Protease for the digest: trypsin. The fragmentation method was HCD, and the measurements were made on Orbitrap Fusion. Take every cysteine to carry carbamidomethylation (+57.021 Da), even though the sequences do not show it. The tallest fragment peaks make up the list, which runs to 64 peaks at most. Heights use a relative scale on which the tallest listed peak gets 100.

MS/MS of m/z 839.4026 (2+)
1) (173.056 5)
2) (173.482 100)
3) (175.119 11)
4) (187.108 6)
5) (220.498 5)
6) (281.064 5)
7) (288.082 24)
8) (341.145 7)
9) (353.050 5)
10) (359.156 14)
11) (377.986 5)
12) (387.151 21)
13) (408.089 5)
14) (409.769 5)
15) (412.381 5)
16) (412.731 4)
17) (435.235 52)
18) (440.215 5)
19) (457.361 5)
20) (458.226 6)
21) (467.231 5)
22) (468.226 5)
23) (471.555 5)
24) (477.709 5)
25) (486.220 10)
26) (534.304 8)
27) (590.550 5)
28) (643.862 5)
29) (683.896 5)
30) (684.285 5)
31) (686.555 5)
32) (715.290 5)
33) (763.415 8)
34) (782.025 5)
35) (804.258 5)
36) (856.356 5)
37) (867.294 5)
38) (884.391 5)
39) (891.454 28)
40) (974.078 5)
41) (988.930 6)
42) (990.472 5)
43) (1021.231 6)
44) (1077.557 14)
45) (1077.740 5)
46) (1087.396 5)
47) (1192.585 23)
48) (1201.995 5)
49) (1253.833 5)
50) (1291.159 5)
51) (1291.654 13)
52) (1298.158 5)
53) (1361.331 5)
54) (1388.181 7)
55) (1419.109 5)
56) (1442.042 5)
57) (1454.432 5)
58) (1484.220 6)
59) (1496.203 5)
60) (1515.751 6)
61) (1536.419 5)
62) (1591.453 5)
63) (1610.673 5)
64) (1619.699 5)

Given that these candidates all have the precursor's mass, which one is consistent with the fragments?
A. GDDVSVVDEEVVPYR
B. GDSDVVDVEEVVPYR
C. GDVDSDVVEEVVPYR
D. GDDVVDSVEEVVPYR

D, which is GDDVVDSVEEVVPYR. Match counts for b and y ions: 8 for A, 5 for B, 7 for C and 11 for D.

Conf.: secure
Fragment assignments:
435.235,y3
891.454,y7
288.082,b3
1192.585,y10
387.151,b4
359.156,a4
1077.557,y9
1291.654,y11
175.119,y1
486.220,b5
534.304,y4
458.226,a5
173.056,b2